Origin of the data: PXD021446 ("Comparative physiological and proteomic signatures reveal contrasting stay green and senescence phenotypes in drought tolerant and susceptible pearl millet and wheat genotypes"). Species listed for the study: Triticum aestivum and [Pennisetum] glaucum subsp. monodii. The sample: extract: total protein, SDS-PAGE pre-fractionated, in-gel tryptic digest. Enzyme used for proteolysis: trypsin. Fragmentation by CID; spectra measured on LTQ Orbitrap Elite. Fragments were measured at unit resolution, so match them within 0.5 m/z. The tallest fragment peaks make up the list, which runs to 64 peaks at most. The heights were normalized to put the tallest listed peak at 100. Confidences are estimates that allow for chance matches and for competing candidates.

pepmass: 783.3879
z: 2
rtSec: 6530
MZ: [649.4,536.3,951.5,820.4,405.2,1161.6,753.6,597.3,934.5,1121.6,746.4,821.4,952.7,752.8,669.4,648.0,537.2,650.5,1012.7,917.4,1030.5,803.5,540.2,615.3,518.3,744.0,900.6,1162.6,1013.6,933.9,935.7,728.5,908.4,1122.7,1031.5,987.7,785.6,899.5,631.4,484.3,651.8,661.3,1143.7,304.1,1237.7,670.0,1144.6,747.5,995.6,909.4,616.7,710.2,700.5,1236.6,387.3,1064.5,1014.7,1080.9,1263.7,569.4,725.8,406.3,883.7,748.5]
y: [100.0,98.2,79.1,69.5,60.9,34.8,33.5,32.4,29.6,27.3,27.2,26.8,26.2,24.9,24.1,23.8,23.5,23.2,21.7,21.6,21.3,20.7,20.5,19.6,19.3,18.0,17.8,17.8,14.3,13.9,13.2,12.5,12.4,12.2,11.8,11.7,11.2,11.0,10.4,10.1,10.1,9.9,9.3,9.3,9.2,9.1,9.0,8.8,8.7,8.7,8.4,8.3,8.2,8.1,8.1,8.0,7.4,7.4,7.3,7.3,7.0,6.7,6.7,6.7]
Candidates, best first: {"DLTDGLMK(+43.01)IMTER": "fairly confident, 90%"}
Modifications: carbamylation on K8 | Bonds covered: 11 of 12 | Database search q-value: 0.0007 | Residues the ladder does not order: E12-R13
Assigned peaks: [(304.1, "y2 +ER"), (405.2, "y3 +T"), (536.3, "y4 +M"), (649.4, "y5 +I"), (820.4, "y6 +K(+43.01)"), (951.5, "y7 +M"), (1064.5, "y8 +L"), (1121.6, "y9 +G"), (1236.6, "y10 +D"), (669.4, "y11++ +T"), (725.8, "y12++ +L"), (615.3, "b6"), (746.4, "b7 +M"), (917.4, "b8 +K(+43.01)"), (1030.5, "b9 +I"), (1161.6, "b10 +M"), (518.3, "y4-H2O"), (484.3, "b5-H2O"), (597.3, "b6-H2O"), (899.5, "b8-H2O"), (406.3, "y3 iso1"), (537.2, "y4 iso1"), (650.5, "y5 iso1"), (747.5, "b7 iso1"), (821.4, "y6 iso1"), (1031.5, "b9 iso1"), (1122.7, "y9 iso1"), (1162.6, "b10 iso1")]